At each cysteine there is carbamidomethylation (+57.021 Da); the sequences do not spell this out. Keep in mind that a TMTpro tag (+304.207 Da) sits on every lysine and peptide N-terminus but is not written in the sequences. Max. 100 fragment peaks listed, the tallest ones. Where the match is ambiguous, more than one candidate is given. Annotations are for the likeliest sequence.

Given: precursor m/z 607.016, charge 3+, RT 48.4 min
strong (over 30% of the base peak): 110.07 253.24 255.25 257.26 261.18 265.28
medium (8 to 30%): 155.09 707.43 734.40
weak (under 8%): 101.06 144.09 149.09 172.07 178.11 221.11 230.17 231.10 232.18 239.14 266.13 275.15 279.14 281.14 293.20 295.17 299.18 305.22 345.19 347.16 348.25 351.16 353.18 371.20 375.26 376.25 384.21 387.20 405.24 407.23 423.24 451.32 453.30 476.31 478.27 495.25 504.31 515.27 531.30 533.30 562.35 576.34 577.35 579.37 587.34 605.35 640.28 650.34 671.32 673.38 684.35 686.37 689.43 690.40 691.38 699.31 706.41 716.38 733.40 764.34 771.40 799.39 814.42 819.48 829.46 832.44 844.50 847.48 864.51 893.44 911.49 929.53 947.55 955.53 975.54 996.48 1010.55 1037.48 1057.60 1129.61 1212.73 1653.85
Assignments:
mz,ion
110.07,immonium H
734.40,b4
707.43,y3
847.48,b5
504.31,b2
579.37,y2
605.35,b3
690.40,y3-NH3
376.25,b1
706.41,a4
975.54,b6
844.50,y4
451.32,y1
587.34,b3-H2O
716.38,b4-H2O
478.27,y5-NH3²⁺
955.53,y5-NH3
947.55,a6
562.35,y2-NH3
476.31,a2
Likeliest peptide: AQTELQHQQK - 99%
PTMs: only the fixed ones
Elemental formula: C66[13C]14H133N19[15N]4O24
Calculated monoisotopic mass: 1818.0245 Da
Matched intensity: 19%
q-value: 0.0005
Measured neutral mass: 1818.026 Da
Order not fixed by the main ion series: none

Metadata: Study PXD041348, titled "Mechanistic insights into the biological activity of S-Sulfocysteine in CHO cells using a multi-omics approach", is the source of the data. The biological source of the sample is Cricetulus griseus. Conditions of this sample: run type: fraction series; strain: CHO-K1 GS; material: cells; extract: tryptic peptides, high pH reversed-phase fraction; fraction: fraction 2. Digestion: trypsin. Spectra were acquired on timsTOF Pro.